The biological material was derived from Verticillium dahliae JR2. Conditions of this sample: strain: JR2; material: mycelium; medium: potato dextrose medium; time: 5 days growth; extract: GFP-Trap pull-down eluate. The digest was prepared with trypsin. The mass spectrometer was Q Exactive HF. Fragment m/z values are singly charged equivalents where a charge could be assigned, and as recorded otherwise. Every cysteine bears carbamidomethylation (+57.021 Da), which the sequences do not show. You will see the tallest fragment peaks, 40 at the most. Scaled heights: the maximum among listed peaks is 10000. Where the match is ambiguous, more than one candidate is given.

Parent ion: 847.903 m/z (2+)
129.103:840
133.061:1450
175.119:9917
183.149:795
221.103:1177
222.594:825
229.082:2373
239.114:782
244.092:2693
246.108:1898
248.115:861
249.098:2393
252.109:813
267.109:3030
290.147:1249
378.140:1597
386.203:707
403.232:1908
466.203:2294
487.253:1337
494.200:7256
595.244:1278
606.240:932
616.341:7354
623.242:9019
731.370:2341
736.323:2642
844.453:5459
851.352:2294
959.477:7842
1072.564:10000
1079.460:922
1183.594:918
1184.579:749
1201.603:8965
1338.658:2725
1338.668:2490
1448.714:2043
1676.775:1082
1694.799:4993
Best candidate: [Acetyl]-ADQHEIDLDNVIDR
Posterior probability: 99%
Elemental formula: C70H111N21O28
Theoretical neutral mass: 1693.7907 Da
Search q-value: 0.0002
Neutral mass: 1693.791 Da
Stretches of unproven order: A1-D2, N10-V11
Peak assignments:
- 175.119: y_1
- 229.082: b_2
- 239.114: internal HE-CO
- 244.092: internal DQ
- 249.098: internal HE-H2O
- 267.109: internal HE
- 290.147: y_2
- 386.203: y_3-NH3
- 403.232: y_3
- 466.203: a_4
- 494.200: b_4
- 595.244: a_5
- 616.341: y_5
- 623.242: b_5
- 731.370: y_6
- 736.323: b_6
- 844.453: y_7
- 851.352: b_7
- 959.477: y_8
- 1072.564: y_9
- 1079.460: b_9
- 1183.594: y_10-H2O
- 1184.579: y_10-NH3
- 1201.603: y_10
- 1338.668: y_11
- 1448.714: y_12-H2O
- 1694.799: parent